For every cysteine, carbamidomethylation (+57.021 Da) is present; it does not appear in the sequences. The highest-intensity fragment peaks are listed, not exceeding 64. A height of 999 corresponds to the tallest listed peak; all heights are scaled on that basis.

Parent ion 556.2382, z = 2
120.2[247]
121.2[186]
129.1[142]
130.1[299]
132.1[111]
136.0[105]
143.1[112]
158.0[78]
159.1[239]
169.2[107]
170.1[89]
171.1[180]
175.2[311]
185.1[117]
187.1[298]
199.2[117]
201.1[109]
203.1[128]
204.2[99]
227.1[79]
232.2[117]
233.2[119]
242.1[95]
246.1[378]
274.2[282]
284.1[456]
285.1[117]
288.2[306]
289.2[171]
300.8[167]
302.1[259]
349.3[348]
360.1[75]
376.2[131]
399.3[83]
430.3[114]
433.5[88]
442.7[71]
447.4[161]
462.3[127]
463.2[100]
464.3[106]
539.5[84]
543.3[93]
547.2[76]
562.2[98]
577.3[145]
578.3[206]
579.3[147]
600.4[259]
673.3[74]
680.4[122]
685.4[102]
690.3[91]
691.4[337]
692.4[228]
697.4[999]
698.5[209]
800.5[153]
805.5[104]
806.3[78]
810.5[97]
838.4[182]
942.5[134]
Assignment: SWFEDAGDGK (prob. 99%)
Formula: C49H66N12O18
Error: +0.0 ppm
Bond coverage: 5 of 9
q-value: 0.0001
Measured neutral mass: 1110.462 Da
Order not shown by the fragments: S1-W2, G7-K10
Assignments: immonium F 120.2; y1-H2O 129.1; y1-NH3 130.1; immonium W 159.1; a2 246.1; b2 274.2; y4 376.2; y5 447.4; parent-H2O^2+ 547.2; y6 562.2; y7-H2O 673.3; y7 691.4; y8 838.4

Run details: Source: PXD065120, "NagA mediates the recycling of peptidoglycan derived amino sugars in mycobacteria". The sample comes from Mycolicibacterium smegmatis. Recorded for this sample: material: whole cells; medium: Middlebrook 7H9; time: mid-exponential phase (OD600 0.8); genotype: wild type. Protein digestion was performed with trypsin. Instrument used: Orbitrap Fusion. Fragment m/z values are accurate only to about 0.5.